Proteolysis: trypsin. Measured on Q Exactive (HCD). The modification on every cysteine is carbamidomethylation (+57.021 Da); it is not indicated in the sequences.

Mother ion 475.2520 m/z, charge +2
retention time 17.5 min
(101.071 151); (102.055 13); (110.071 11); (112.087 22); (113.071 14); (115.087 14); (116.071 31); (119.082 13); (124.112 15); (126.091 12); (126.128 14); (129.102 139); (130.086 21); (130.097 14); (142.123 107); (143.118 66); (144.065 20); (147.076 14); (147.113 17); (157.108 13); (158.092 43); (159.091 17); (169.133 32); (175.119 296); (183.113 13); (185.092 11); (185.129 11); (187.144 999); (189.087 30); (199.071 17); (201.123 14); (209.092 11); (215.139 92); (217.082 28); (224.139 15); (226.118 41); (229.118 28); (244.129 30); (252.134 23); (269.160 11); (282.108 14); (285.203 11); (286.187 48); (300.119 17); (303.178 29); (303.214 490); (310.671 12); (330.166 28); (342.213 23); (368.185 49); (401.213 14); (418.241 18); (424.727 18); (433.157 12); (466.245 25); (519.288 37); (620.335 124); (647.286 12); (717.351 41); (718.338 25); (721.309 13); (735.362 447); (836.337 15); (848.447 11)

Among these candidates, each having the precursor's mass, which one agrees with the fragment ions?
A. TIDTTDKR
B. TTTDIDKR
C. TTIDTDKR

It is A, TIDTTDKR.

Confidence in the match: 99%
Matched peaks:
175.119	y1
303.214	y2
418.241	y3
519.288	y4
620.335	y5
310.671	y5++
735.362	y6
368.185	y6++
848.447	y7
424.727	y7++
215.139	b2
330.166	b3
647.286	b6
157.108	y1-H2O
158.092	y1-NH3
285.203	y2-H2O
286.187	y2-NH3
401.213	y3-NH3
717.351	y6-H2O
718.338	y6-NH3
187.144	a2
466.245	parent-H2O++
189.087	int. DT-CO
199.071	int. DT-H2O
201.123	int. ID-CO
217.082	int. DT
229.118	int. ID
244.129	int. DK
433.157	int. DTTD
112.087	imm R-NH3